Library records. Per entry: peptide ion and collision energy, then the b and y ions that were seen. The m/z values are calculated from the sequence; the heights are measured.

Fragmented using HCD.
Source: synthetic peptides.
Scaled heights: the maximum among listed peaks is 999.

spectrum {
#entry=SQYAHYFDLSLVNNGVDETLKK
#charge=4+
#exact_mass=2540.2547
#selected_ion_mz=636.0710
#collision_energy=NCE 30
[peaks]
1. 147.113/205 <y1>
2. 216.098/999 <b2>
3. 275.208/143 <y2>
4. 294.132/26 <b5++>
5. 309.695/24 <y5++>
6. 367.208/45 <y6++>
7. 375.664/21 <b6++>
8. 379.161/84 <b3>
9. 388.292/97 <y3>
10. 416.742/38 <y7++>
11. 443.917/21 <y12+++>
12. 445.253/144 <y8++>
13. 450.198/18 <b4>
14. 489.340/128 <y4>
15. 502.275/171 <y9++>
16. 506.712/174 <b8++>
17. 559.296/476 <y10++>
18. 587.257/131 <b5>
19. 606.770/151 <b10++>
20. 608.830/680 <y11++>
21. 618.382/177 <y5>
22. 663.312/24 <b11++>
23. 665.372/320 <y12++>
24. 698.029/229 <y18+++>
25. 708.888/553 <y13++>
26. 721.708/95 <y19+++>
27. 733.409/713 <y6>
28. 750.321/99 <b6>
29. 765.430/170 <y14++>
30. 776.062/476 <y20+++>
31. 822.944/134 <y15++>
32. 832.477/189 <y7>
33. 889.499/461 <y8>
34. 896.478/103 <y16++>
35. 904.934/83 <b16++>
36. 978.010/63 <y17++>
37. 1003.542/261 <y9>
38. 1012.416/426 <b8>
39. 1046.539/32 <y18++>
40. 1117.585/422 <y10>
41. 1125.500/111 <b9>
42. 1212.532/125 <b10>
43. 1216.653/109 <y11>
}

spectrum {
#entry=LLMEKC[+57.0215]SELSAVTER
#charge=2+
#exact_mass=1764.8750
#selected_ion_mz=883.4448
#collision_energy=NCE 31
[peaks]
1. 175.119/507 <y1>
2. 227.175/389 <b2>
3. 405.209/242 <y3>
4. 487.258/176 <b4>
5. 575.315/166 <y5>
6. 615.353/133 <b5>
7. 640.319/366 <y11++>
8. 662.347/274 <y6>
9. 704.840/140 <y12++>
10. 770.361/517 <y13++>
11. 826.903/121 <y14++>
12. 904.473/164 <y8>
13. 991.505/479 <y9>
14. 1104.543/105 <b9>
15. 1151.536/999 <y10>
16. 1279.631/403 <y11>
17. 1361.680/83 <b12>
18. 1408.674/167 <y12>
19. 1539.714/149 <y13>
}

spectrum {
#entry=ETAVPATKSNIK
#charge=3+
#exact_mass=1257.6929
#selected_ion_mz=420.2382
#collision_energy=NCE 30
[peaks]
1. 147.113/80 <y1>
2. 231.098/9 <b2>
3. 260.197/10 <y2>
4. 295.187/10 <y5++>
5. 345.711/16 <y6++>
6. 381.229/67 <y7++>
7. 429.756/999 <y8++>
8. 461.272/57 <y4>
9. 479.290/76 <y9++>
10. 589.367/54 <y5>
11. 690.414/180 <y6>
12. 761.452/156 <y7>
13. 858.504/142 <y8>
}